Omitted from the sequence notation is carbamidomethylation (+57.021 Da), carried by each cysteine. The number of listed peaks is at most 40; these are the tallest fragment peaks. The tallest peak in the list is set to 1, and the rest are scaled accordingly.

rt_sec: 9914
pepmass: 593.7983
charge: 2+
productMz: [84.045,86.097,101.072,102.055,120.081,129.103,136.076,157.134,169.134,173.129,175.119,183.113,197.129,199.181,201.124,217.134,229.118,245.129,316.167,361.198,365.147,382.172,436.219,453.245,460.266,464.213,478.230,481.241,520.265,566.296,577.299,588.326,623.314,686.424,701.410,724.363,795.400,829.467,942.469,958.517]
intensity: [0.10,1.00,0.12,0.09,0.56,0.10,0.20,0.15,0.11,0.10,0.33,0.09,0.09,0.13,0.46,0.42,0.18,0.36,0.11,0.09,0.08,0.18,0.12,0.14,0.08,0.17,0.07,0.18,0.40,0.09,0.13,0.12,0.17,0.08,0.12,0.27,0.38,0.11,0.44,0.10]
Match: FPFATGYLDR
Reliability: 0.99
Modified residues: none
Precursor error: +0.2 ppm
Backbone bonds with an ion: 7 of 9
Neutral mass: 1185.582 Da
Order not fixed by the main ion series: Y7-D9
Peak assignments:
y1: 175.119
y4: 566.296
y5: 623.314
y6: 724.363
y7: 795.400
y8: 942.469
y9++: 520.265
b2: 245.129
a2: 217.134
PFA internal: 316.167
immonium L/I: 86.097
immonium F: 120.081
immonium Y: 136.076
Likely co-fragmented peptide: DLEQLQVWR (2+, m/z 593.81): b2 229.118, y2 361.198, y3 460.266, y4 588.326, y5 701.410, y6 829.467, y7 958.517

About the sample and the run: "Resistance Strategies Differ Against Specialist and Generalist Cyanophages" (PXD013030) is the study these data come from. Sample details: organism: Synechococcus; treatment: cyanophage infection. Enzymatic digestion was performed using trypsin. The peptide ions were fragmented by HCD; the mass spectrometer was Q Exactive.